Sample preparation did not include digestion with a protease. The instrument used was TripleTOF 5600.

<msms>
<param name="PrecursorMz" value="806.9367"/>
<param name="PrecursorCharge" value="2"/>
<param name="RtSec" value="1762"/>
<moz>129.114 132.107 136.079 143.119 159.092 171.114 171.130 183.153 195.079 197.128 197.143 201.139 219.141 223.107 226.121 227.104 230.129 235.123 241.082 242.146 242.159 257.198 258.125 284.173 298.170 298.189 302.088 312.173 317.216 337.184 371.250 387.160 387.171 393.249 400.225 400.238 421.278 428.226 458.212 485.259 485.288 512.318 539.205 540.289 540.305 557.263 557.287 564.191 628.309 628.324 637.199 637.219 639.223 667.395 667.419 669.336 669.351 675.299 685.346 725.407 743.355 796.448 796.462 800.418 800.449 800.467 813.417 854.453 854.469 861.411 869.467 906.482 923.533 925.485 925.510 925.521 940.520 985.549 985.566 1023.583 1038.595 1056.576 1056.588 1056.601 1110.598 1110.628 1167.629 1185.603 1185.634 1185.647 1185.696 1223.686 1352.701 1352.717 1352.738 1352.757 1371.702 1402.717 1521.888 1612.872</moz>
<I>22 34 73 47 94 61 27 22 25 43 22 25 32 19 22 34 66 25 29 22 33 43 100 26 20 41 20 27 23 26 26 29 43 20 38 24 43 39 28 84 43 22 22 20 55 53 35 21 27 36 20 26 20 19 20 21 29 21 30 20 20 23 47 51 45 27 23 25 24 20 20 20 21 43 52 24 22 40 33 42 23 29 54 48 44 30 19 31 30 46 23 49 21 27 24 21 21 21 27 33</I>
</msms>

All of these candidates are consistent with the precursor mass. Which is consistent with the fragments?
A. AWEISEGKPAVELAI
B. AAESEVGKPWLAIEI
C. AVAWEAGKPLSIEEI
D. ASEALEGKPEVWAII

Candidate C, AVAWEAGKPLSIEEI.

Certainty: 0.99
Ions assigned: {"y7": 800.45, "y9 +GK": 985.55, "y10 +A": 1056.59, "y11 +E": 1185.63, "y12 +W": 1371.70, "b2 +AV": 171.11, "b3 +A": 242.15, "b4 +W": 428.23, "b5 +E": 557.26, "b6 +A": 628.31, "b8 +GK": 813.42, "b11 +PLS": 1110.60, "b12 +I": 1223.69, "b13 +E": 1352.72, "y4-H2O": 485.26, "y10-H2O": 1038.60, "y11-H2O": 1167.63, "a2": 143.12, "imm(W)": 159.09}